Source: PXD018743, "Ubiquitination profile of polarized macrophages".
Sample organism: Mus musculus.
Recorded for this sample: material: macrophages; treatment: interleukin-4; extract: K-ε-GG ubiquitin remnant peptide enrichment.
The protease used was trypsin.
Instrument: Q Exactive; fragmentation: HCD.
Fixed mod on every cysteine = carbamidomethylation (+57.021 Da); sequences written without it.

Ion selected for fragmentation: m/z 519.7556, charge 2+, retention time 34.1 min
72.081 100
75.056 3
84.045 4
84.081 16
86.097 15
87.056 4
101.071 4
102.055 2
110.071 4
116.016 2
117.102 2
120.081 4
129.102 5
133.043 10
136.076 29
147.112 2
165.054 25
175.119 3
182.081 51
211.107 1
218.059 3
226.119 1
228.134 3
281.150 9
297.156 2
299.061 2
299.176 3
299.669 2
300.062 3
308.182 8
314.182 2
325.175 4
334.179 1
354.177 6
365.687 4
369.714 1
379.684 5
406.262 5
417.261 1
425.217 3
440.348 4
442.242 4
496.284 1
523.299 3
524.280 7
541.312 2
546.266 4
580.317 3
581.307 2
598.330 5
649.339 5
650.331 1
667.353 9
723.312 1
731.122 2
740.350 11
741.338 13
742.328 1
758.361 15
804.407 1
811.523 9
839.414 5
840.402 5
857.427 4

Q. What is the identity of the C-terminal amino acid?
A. Tyrosine, i.e. Y.

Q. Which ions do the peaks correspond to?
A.
182.081	y1
281.150	y2
442.242	b3
541.312	b4
598.330	b5
299.669	b5(2+)
758.361	b6
379.684	b6(2+)
857.427	b7
354.177	b2-NH3
425.217	b3-NH3
523.299	b4-H2O
524.280	b4-NH3
580.317	b5-H2O
581.307	b5-NH3
740.350	b6-H2O
741.338	b6-NH3
839.414	b7-H2O
840.402	b7-NH3
101.071	a1
218.059	int(GC)
228.134	int(AVG)
314.182	int(K[+114.0429]A)
72.081	imm(V)
84.045	imm(Q-NH3)
133.043	imm(C(cam))
136.076	imm(Y)

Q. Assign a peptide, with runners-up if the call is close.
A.
* QK[+114.0429]AVGCVY (99%)

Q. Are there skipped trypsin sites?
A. None present.